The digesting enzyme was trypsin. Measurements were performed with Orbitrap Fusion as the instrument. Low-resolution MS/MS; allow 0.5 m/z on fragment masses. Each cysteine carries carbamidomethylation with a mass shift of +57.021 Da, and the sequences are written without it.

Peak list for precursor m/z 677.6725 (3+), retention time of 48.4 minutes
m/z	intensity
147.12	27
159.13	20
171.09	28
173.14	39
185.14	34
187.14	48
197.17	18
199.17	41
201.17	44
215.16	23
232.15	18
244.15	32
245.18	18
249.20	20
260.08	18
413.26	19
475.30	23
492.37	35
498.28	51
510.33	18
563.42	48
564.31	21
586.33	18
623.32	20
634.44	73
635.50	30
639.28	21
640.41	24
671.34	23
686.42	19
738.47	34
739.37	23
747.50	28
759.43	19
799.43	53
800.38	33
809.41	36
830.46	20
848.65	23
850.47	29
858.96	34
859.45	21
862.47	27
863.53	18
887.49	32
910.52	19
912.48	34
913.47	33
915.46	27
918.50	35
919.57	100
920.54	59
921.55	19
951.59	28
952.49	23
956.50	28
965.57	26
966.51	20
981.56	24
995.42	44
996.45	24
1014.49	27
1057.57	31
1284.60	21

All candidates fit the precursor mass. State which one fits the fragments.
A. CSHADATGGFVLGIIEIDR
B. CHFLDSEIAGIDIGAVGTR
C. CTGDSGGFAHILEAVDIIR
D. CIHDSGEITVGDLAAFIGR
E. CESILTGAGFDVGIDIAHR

The answer is D. b and y ions with a match: 1 for A, 1 for B, 4 for C, 11 for D and 3 for E.

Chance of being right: 99%
Peak identities: 173.14 = y3^2+, 215.16 = y2-17, 232.15 = y2, 475.30 = y4-17, 492.37 = y4, 498.28 = b9-18^2+ or a4, 563.42 = y5, 564.31 = y5 13C, 634.44 = y6, 635.50 = y6 13C, 747.50 = y7, 799.43 = b7, 800.38 = b7 13C, 862.47 = y8, 863.53 = y8 13C, 912.48 = b8, 919.57 = y9, 920.54 = y9 13C, 1284.60 = b12